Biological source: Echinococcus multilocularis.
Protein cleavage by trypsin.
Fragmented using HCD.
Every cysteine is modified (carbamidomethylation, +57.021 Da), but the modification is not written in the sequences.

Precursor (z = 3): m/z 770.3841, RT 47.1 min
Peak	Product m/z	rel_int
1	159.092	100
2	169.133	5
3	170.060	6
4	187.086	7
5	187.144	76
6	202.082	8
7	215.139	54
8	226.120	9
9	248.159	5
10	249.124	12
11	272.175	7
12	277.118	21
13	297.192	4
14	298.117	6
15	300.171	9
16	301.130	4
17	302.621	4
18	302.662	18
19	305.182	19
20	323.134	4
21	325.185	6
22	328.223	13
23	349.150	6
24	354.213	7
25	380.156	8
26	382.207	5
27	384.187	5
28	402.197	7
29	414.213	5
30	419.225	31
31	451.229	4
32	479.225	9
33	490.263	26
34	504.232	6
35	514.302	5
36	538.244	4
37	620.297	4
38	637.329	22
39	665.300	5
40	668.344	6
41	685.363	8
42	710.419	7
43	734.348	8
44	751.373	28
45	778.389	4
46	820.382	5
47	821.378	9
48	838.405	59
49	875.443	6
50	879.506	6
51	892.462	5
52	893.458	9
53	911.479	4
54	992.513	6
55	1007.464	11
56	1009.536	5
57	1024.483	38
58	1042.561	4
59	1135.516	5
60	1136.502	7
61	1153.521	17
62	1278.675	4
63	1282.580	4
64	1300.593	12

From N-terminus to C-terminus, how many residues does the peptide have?
Number of residues: 21.

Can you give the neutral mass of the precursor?
It is 2308.130 Da, since (m/z − 1.00728) × 3 gives that value.

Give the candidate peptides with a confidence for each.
{"TIIWNGPAGVFEWSNFANGTK": "high"}

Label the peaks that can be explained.
W immonium	159.092
a2	187.144
y8	838.405
b2	215.139
y9	1024.483
y4	419.225
y7	751.373
y5	490.263
y6	637.329
int FE	277.118
y3	305.182
y10	1153.521
b3	328.223
int FE-CO	249.124
y11	1300.593
y9-NH3	1007.464
y8-NH3	821.378
b9-NH3	893.458
int IW	300.171
int GPA	226.120
int SN	202.082
b6	685.363
y7-NH3	734.348
y4-NH3	402.197
y10-NH3	1136.502
int IW-CO	272.175
b6-NH3	668.344
int SNF	349.150
y9-NH3²⁺	504.232
int PAGV	325.185
b10-NH3	992.513
y10-H2O	1135.516
int IWN	414.213
b9-H2O	892.462
y2	248.159
b4	514.302
b10	1009.536
y11-H2O	1282.580
int WN	301.130

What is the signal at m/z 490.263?
The peak at m/z 490.263 is y5: the last 5 residues (ANGTK), charge 1+.

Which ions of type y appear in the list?
y2, y3, y4, y5, y6, y7, y8, y9, y10 and y11.

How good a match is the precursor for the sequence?
The calculated m/z equals 770.3832; accordingly, the error equals +1.2 ppm.

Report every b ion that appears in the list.
b2, b3, b4, b6 and b10.